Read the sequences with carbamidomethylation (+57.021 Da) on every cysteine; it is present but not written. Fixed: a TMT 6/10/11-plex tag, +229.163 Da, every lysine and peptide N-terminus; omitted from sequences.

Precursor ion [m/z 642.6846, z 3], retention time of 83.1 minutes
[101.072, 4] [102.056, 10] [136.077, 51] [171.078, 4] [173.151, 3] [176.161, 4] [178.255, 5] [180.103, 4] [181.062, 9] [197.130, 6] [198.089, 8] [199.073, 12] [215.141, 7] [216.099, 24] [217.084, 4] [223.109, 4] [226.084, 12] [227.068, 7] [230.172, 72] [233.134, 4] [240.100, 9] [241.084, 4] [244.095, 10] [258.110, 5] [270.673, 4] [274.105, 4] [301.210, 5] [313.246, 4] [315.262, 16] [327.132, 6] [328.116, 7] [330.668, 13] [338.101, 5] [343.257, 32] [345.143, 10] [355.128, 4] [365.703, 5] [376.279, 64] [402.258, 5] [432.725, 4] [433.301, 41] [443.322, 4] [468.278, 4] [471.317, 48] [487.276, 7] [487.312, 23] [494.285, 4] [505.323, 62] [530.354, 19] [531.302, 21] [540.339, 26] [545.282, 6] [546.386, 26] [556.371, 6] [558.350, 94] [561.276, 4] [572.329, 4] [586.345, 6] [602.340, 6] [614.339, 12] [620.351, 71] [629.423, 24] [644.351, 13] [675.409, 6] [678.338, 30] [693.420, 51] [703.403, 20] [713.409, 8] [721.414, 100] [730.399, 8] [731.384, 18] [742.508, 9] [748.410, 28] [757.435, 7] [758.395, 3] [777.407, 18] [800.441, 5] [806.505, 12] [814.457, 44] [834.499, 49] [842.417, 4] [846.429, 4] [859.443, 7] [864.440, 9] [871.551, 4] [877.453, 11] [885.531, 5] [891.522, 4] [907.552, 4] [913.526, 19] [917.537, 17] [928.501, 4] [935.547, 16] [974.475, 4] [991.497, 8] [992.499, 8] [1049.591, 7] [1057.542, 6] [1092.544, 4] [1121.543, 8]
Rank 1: IQSYLTNEQDEK
Chance of being right: 0.99
Lower-ranked matches: -
Mass error: +8.9 ppm; Protein match: SHOCT domain-containing protein (Dhaf_2151, B8FS47); Protein's organism: Desulfitobacterium hafniense; Order not shown by the fragments: none
Peak labels:
101.072	imm Q
102.056	imm E
136.077	imm Y
197.130	int LT-H2O
198.089	int QS-H2O
215.141	int LT
216.099	int QS
226.084	int NE-H2O
230.172	whole tag
240.100	int EQ-H2O
244.095	int NE
258.110	int EQ
315.262	a1
327.132	int TNE-H2O
343.257	b1
345.143	int TNE
365.703	y4-H2O^2
376.279	y1
443.322	a2
471.317	b2
487.312	y2-H2O
505.323	y2
530.354	a3
540.339	b3-H2O
558.350	b3
602.340	y3-H2O
620.351	y3
703.403	b4-H2O
721.414	b4
730.399	y4-H2O
731.384	y4-NH3
748.410	y4
834.499	b5
859.443	y5-H2O
877.453	y5
907.552	a6
917.537	b6-H2O
935.547	b6
974.475	y6-NH3
991.497	y6
1049.591	b7
1092.544	y7
Likely co-fragmented peptide: ATEM[Oxidation]VSQEIM[Oxidation]LGK [z=3] - b2 402.258, y2 433.301, b3 531.302, y3 546.386, b4 678.338, y4 693.420, b5 777.407, y5 806.505, b6 864.440, b7 992.499, b8 1121.543

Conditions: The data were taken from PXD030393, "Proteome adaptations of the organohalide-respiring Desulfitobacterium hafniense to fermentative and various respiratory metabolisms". Organism of origin: Desulfitobacterium hafniense DCB-2. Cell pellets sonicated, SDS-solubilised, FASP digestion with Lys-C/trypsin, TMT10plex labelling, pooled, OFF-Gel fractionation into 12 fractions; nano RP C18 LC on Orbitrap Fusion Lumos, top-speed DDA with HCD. The sample: strain: DCB-2; material: cells; extract: OFF-Gel peptide fraction; fraction: 01. The enzyme used for digestion was trypsin. Run on Orbitrap Fusion Lumos, fragmented with HCD.